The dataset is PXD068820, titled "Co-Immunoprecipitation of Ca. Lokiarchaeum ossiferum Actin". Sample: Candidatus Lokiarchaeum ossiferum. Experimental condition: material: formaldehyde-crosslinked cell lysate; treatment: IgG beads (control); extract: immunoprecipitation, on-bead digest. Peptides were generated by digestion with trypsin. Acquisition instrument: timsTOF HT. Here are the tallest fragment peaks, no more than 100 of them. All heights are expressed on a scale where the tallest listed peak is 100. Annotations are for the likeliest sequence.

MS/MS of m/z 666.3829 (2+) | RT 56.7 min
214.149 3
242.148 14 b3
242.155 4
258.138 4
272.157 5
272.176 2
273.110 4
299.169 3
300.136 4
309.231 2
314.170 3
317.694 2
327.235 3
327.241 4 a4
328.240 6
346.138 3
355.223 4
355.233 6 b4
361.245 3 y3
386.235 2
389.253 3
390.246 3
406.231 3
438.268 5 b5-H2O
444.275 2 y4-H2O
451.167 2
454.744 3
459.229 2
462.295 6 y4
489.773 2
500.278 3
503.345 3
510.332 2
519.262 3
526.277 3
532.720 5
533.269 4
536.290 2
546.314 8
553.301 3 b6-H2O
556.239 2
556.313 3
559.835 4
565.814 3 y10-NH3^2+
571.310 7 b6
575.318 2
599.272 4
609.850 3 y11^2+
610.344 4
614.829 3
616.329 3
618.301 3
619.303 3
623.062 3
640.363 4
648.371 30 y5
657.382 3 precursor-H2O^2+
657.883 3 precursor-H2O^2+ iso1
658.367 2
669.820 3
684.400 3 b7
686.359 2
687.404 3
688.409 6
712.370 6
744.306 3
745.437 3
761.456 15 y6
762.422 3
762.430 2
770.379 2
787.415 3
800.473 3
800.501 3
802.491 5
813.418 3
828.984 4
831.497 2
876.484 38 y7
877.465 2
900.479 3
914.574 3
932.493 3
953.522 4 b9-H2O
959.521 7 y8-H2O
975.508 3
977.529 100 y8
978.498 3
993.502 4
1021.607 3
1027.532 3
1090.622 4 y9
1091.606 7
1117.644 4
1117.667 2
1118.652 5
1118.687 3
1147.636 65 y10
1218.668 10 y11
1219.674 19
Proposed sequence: LAGITDIWTITK [secure, 99%]
Theoretical neutral mass: 1330.7497 Da; Explained intensity: 56%; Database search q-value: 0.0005; Observed mass: 1330.751 Da; Residues whose order the peaks leave open: I10-K12